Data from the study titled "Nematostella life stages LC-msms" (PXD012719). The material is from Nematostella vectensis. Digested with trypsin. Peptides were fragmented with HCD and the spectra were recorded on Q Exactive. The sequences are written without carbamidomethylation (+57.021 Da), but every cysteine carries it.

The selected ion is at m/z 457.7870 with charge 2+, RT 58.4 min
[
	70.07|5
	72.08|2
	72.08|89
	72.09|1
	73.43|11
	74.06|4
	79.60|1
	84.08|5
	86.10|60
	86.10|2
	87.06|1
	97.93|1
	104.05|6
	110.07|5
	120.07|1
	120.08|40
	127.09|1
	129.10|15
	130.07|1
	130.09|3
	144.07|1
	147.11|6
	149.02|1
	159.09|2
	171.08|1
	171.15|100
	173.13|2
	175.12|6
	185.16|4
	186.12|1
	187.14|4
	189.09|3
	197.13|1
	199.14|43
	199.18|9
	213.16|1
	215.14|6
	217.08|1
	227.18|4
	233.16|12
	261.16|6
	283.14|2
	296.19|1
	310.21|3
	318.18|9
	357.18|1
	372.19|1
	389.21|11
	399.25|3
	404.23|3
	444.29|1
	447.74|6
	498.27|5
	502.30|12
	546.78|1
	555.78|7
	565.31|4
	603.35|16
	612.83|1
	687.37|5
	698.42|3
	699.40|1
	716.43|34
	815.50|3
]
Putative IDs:
* VVLTLAGNK	99%
Mods: none | Chemical formula: C41H75N11O12 | Calculated monoisotopic mass: 913.5597 Da | Matched intensity: 73% | Bond coverage: 8 of 8 | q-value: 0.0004 | Protein: MAM domain-containing protein (NEMVEDRAFT_v1g207188, A7S5N4) | Location: 185-193 | Residues whose order the peaks leave open: none
Identified fragments:
171.15 → a2
72.08 → immonium V
86.10 → immonium L/I
199.14 → b2
716.43 → y7
603.35 → y6
129.10 → y1-18
502.30 → y5
389.21 → y4
318.18 → y3
215.14 → internal LT
261.16 → y2
147.11 → y1
84.08 → immonium K-17
185.16 → internal VL-28
187.14 → internal LT-28
74.06 → immonium T
815.50 → y8
130.09 → y1-17
698.42 → y7-18
399.25 → y8-18^2+
87.06 → immonium N
213.16 → internal VL
372.19 → y4-17
699.40 → y7-17
197.13 → internal LT-18